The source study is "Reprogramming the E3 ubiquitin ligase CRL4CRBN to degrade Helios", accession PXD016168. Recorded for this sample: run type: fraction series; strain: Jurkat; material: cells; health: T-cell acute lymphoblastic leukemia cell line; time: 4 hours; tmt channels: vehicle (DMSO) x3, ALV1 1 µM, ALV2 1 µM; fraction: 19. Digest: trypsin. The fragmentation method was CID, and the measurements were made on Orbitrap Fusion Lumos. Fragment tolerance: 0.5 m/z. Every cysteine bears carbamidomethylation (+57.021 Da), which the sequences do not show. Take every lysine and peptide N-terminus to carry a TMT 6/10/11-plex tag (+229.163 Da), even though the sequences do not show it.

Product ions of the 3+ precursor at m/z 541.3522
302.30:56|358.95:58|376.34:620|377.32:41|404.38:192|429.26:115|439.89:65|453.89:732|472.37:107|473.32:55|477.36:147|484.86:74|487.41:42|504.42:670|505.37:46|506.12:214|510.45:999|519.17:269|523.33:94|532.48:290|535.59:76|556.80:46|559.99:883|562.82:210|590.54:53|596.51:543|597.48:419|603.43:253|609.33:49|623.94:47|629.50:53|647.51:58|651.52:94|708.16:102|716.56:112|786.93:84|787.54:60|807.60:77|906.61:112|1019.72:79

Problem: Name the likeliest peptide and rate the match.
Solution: PGPVQVVLVQK
Probability correct: 0.99

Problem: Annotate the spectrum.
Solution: 302.30 is y3++ | 358.95 is y4++ | 376.34 is y1 | 377.32 is y1 M+1 | 404.38 is b6++ | 453.89 is b7++ | 487.41 is y2-NH3 | 504.42 is y2 | 505.37 is y2 M+1 | 510.45 is b8++ | 535.59 is p-H2O+++ | 559.99 is b9++ | 603.43 is y3 | 623.94 is b10++ | 716.56 is y4 | 807.60 is b6 | 906.61 is b7 | 1019.72 is b8

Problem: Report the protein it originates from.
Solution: Atlastin-3 (ATL3, Q6DD88), residues 24 to 34.